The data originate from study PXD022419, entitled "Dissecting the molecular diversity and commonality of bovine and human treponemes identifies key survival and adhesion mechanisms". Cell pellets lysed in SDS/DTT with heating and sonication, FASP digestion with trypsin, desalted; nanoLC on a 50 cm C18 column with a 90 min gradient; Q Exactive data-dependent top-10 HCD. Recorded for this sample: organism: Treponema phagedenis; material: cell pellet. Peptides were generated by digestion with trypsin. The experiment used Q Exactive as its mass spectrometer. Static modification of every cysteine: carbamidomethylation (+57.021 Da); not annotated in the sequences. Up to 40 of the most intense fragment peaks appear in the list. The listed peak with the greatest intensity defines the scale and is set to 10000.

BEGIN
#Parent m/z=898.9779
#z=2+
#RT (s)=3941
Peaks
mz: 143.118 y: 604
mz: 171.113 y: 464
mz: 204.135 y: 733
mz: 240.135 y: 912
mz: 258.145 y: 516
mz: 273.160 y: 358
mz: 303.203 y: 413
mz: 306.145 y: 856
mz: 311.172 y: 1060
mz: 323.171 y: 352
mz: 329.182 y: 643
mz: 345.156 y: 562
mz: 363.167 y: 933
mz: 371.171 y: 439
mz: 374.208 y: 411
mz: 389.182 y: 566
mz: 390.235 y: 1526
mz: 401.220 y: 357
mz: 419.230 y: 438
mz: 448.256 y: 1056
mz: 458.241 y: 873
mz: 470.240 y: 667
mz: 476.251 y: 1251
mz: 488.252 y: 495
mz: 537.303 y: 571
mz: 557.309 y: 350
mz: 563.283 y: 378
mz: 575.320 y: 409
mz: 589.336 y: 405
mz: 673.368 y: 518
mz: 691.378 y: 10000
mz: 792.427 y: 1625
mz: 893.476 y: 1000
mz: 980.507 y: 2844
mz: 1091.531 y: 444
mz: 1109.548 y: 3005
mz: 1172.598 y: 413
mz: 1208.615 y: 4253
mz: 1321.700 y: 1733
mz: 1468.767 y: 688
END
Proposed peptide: GISAFIVESTTPGFSVGK 0.99
Modified residues: none
Calculated mass: 1795.9356 Da
Cleavages seen: 14 of 17
Protein: Cyclohex-1-ene-1-carbonyl-CoA dehydrogenase (bcd, A0A0B7GY05)
Position in protein: 182-199
Matched peaks:
ion	m/z
a2	143.118
b2	171.113
y2	204.135
b3-H2O	240.135
b3	258.145
y3	303.203
internal SAF	306.145
b4-H2O	311.172
b4	329.182
internal PGFS	389.182
y4	390.235
internal ISAF	419.230
a5	448.256
b5-H2O	458.241
b5	476.251
internal PGFSV	488.252
y5	537.303
b6	589.336
y7-H2O	673.368
y7	691.378
y8	792.427
y9	893.476
y10	980.507
y11-H2O	1091.531
y11	1109.548
y12	1208.615
y13	1321.700
y14	1468.767